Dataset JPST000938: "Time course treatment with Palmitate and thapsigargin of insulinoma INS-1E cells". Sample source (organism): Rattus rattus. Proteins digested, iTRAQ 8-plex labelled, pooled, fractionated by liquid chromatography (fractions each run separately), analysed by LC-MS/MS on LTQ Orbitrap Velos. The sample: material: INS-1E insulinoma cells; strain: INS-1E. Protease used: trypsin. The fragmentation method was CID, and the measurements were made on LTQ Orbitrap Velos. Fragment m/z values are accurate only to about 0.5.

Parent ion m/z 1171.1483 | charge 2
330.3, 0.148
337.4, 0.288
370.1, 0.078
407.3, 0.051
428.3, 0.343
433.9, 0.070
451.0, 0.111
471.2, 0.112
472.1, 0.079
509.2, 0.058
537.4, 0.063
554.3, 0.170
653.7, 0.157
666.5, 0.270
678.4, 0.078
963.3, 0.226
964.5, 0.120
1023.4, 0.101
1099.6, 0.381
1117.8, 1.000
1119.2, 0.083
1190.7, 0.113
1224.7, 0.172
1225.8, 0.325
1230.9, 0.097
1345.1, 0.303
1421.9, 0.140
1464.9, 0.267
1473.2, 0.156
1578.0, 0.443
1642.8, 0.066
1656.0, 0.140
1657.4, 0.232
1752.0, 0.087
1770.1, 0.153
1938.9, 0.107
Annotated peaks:
1117.8 y7
1230.9 y8
1656.0 y12
1770.1 y13
370.1 b4
471.2 b5
1224.7 b12
1099.6 y7-H2O
1752.0 y13-H2O
554.3 b6-H2O
Candidates, best first:
* (ac)-AANATTNPSQLLPLELVDK(itraq8) - 90%
PTMs: acetylation on the N-terminus and an iTRAQ 8-plex tag on K19
Theoretical neutral mass: 2340.2843 Da
Precursor error: -1.0 ppm
Bond coverage: 6 of 18
Observed mass: 2340.282 Da
Order not shown by the fragments: A1-A4, P8-L11, P13-K19